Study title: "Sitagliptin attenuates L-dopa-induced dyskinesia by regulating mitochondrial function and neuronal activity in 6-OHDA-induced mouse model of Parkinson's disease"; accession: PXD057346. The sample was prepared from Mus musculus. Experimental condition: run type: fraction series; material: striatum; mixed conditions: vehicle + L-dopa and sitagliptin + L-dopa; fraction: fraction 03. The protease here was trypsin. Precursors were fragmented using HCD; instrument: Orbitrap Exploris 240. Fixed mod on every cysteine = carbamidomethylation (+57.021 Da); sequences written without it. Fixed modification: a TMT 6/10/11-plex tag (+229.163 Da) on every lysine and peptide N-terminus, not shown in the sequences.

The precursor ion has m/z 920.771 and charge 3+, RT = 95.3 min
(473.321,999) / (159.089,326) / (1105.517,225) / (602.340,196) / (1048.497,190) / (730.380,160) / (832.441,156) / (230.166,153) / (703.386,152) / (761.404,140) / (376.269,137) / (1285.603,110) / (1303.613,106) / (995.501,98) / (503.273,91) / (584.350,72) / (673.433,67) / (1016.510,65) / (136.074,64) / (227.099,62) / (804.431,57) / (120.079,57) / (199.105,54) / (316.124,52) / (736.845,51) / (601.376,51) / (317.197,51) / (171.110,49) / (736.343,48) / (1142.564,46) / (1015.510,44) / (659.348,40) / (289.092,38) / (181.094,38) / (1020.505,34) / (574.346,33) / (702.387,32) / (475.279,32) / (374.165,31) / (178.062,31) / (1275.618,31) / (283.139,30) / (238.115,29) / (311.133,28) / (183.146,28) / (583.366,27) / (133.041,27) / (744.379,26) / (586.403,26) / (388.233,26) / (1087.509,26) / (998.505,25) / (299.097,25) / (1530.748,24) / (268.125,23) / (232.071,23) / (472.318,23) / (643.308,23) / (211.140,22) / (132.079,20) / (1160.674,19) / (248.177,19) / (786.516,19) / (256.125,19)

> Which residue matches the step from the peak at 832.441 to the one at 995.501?
Subtraction gives 163.060, which matches the residue mass of tyrosine (Y) (163.063).

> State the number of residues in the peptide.
Peptide length = 19 residues.

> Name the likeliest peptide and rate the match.
SWVTTDEGPTWEFYACQPK
Confidence: 99%
Lower-ranked matches: -

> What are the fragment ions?
imm(F) = 120.08, imm(C(cam)) = 133.04, imm(Y) = 136.07, imm(W) = 159.09, int. PT-CO = 171.11, int. PT-H2O = 181.09, int. PT = 199.11, cleaved tag = 230.17, int. AC = 232.07, int. GPT-H2O = 238.12, int. GPT = 256.13, int. FY-CO = 283.14, int. CQ = 289.09, int. FY = 311.13, int. WE = 316.12, b1 = 317.20, y1 = 376.27, y2 = 473.32, a2 = 475.28, b2 = 503.27, a3 = 574.35, y3-H2O = 583.37, y3-NH3 = 584.35, y3 = 601.38, b3 = 602.34, b4 = 703.39, y4-NH3 = 744.38, y4 = 761.40, b5 = 804.43, y5 = 832.44, y6 = 995.50, a7 = 1020.51, b7 = 1048.50, b8-H2O = 1087.51, b8 = 1105.52, y7 = 1142.56, a10 = 1275.62, b10-H2O = 1285.60, b10 = 1303.61
Probable second peptide in the scan: SAPSSAPSTPLSTDAPEFLSIPK/3 at m/z 920.16, with b2 = 388.23, y3 = 586.40, b5 = 659.35, y4 = 673.43, b6 = 730.38, y5 = 786.52, b9 = 1015.51